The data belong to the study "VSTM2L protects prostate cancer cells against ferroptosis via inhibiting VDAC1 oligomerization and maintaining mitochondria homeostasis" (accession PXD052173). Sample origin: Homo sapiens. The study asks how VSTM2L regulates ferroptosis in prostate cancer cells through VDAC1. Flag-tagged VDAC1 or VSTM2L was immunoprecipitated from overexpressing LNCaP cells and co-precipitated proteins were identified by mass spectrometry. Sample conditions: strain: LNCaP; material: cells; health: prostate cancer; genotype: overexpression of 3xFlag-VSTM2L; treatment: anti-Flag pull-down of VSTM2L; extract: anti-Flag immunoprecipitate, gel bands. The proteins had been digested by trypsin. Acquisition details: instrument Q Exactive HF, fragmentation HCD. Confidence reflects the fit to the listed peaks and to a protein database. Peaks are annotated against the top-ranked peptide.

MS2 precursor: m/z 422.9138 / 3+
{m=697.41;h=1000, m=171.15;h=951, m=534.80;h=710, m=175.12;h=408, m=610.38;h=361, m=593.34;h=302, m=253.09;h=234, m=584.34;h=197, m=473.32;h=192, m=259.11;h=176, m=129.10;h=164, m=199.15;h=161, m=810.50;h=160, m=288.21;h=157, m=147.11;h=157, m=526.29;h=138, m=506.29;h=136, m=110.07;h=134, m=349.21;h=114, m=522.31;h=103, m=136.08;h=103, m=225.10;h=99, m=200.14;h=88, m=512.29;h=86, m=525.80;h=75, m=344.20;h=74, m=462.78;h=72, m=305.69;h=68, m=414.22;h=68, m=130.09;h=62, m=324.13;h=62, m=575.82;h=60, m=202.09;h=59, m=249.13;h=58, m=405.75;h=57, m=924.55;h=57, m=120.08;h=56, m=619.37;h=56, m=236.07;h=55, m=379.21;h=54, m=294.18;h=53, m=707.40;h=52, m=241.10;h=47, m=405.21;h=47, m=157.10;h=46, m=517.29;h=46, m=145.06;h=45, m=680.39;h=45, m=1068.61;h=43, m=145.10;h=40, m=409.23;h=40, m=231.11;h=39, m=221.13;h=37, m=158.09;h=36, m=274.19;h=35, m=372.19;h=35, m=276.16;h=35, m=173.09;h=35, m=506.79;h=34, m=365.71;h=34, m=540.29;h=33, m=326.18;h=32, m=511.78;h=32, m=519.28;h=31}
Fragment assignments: y1 (175.12), y2 (288.21), y3 (473.32), y4 (610.38), y4^2 (305.69), y5 (697.41), y5^2 (349.21), y6 (810.50), y6^2 (405.75), y7 (924.55), y7^2 (462.78), y8^2 (506.29), y9 (1068.61), y9^2 (534.80), y10^2 (584.34), b2 (199.15), y1-17 (158.09), y5-17 (680.39), y9-18^2 (525.80), y9-17^2 (526.29), y10-17^2 (575.82), a2 (171.15), internal VG-28 (129.10), internal GS (145.06), internal VG (157.10), internal SN (202.09), internal SH (225.10), internal GSN-18 (241.10), internal GSN (259.11), internal GSNI (372.19), imm H (110.07)
Suggested sequence: VVGSNISHK[+57.0215]LR
Conf.: 85%
Calculated monoisotopic mass: 1265.7204 Da | Precursor mass error: -0.7 ppm | Share of listed intensity explained: 73% | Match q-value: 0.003 | Protein match: V-set and transmembrane domain-containing protein 2-like protein (VSTM2L, Q96N03) | Position in protein: 118-128 | Measured neutral mass: 1265.720 Da | Order not shown by the fragments: none